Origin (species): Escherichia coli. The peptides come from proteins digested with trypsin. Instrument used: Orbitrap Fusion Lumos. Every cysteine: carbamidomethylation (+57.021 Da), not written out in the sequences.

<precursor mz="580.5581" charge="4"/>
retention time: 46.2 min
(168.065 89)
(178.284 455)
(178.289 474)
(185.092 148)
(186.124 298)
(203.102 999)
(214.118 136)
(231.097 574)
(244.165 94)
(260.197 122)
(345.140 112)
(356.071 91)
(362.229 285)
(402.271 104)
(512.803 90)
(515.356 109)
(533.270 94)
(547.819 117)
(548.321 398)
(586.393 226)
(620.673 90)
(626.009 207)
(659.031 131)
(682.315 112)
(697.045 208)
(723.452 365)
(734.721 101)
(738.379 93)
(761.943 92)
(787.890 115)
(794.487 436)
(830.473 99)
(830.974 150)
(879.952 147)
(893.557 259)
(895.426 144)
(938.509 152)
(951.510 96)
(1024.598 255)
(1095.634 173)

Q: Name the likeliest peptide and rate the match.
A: TENVSEHSLQVAMVAHALAAIK
Probability correct: 99%

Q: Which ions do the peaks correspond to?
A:
- y2, 260.20
- y4, 402.27
- y5, 515.36
- y6, 586.39
- y7, 723.45
- y7++, 362.23
- y8, 794.49
- y9, 893.56
- y10, 1024.60
- y10++, 512.80
- y11, 1095.63
- y11++, 548.32
- y15++, 761.94
- y16++, 830.47
- y18++, 938.51
- y18+++, 626.01
- y19+++, 659.03
- y20+++, 697.05
- b2, 231.10
- b3, 345.14
- a2, 203.10
- internal NV-CO, 186.12
- internal NV, 214.12
- y16++ 13C, 830.97